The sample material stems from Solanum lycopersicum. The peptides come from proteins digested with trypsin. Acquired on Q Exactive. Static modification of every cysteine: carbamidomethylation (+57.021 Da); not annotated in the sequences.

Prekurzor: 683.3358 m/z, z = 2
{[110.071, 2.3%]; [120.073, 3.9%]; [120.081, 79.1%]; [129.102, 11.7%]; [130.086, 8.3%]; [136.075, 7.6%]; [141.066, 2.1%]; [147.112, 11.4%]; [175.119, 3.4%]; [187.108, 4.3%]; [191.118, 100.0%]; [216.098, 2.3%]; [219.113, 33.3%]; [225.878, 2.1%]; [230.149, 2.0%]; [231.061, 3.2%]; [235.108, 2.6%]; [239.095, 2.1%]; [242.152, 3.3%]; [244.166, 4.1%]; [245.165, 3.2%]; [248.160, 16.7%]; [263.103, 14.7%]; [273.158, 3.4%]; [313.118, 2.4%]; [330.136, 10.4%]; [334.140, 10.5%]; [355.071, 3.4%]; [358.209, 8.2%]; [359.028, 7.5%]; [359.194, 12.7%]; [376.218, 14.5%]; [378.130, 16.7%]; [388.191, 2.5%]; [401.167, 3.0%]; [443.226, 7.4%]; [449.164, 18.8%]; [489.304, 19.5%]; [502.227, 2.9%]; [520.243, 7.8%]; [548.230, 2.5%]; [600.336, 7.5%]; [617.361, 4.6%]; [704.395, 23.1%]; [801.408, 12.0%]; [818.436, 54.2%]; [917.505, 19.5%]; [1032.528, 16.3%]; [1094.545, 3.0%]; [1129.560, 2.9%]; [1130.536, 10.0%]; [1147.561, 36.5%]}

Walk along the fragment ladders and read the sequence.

The precursor appears at m/z 683.3358 with charge 2+; its neutral mass is 1364.657 Da.

y-ion ladder, read starting at the C-terminus, from H2O plus a proton (19.018):
y1 147.112: +128.094 = K
y2 248.160: +101.048 = T
y3 376.218: +128.058 = Q
y4 489.304: +113.086 = L/I
y5 617.361: +128.057 = Q
y6 704.395: +87.034 = S
y7 818.436: +114.041 = N
y8 917.505: +99.069 = V
y9 1032.528: +115.023 = D
y10 1147.561: +115.033 = D
Last y ion to MH+: 218.10 = a mass that would fit A + F

b ions read from the N-terminal end; the starting point is a proton (1.007):
b2 219.113: +218.106 = a mass that would fit A + F
b3 334.140: +115.027 = D
b4 449.164: +115.024 = D
b5 548.230: +99.066 = V

Reading, N- to C-terminus: {218.106}DDVNSQLQTK (unresolved stretches are given as masses). Each L may be isoleucine.

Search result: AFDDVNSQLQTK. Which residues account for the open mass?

218.106 = AF (calculated 218.106)
Its calculated mass is 1364.657 Da, and the precursor gives 1364.657.

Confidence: high
Explained peaks:
191.118 a2+
120.081 imm(F)
818.436 y7+
1147.561 y10+
219.113 b2+
704.395 y6+
489.304 y4+
917.505 y8+
449.164 b4+
248.160 y2+
378.130 int. FDD
1032.528 y9+
263.103 int. FD
376.218 y3+
359.194 y3-NH3+
801.408 y7-NH3+
129.102 y1-H2O+
147.112 y1+
334.140 b3+
1130.536 y10-NH3+
130.086 y1-NH3+
358.209 y3-H2O+
520.243 a5+
600.336 y5-NH3+
443.226 int. NSQL
617.361 y5+
242.152 int. QL
231.061 int. DD
1129.560 y10-H2O+
235.108 int. FD-CO
548.230 b5+
216.098 int. SQ
230.149 y2-H2O+